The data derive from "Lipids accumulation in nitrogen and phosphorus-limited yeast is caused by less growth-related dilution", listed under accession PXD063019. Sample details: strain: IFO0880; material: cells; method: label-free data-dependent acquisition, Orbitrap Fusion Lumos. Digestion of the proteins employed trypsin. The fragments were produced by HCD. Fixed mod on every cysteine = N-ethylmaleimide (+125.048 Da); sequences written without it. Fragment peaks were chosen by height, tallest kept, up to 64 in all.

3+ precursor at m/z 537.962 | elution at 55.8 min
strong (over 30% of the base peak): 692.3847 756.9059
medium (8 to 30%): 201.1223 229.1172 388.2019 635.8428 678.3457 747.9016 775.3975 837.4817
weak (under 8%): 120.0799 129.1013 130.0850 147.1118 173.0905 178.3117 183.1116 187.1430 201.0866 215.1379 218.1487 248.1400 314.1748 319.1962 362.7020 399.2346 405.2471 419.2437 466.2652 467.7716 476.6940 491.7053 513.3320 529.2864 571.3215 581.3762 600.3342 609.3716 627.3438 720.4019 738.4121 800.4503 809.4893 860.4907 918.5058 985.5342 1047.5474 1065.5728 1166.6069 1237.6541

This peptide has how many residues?
It contains 14 residues.

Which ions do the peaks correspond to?
* 147.1118 = y1 +K
* 218.1487 = y2 +A
* 319.1962 = y3 +T
* 466.2652 = y4 +F
* 678.3457 = y6 +PD
* 775.3975 = y7 +P
* 388.2019 = y7(2+)
* 985.5342 = y9 +PL
* 571.3215 = y10(2+) +R
* 635.8428 = y11(2+) +E
* 692.3847 = y12(2+) +L
* 756.9059 = y13(2+) +E
* 229.1172 = b2 +VE
* 627.3438 = b5 +LER
* 314.1748 = b5(2+)
* 362.7020 = b6(2+) +P
* 837.4817 = b7 +L
* 419.2437 = b7(2+)
* 467.7716 = b8(2+) +P
* 129.1013 = y1-H2O
* 130.0850 = y1-NH3
* 747.9016 = y13-H2O(2+)
* 201.1223 = a2
* 809.4893 = a7
* 173.0905 = int. TA
* 399.2346 = int. LER
* 405.2471 = int. PLPP
* 120.0799 = Imm-F

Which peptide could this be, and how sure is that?
VELERPLPPDFTAK
Est. probability: 99%
Close rivals: -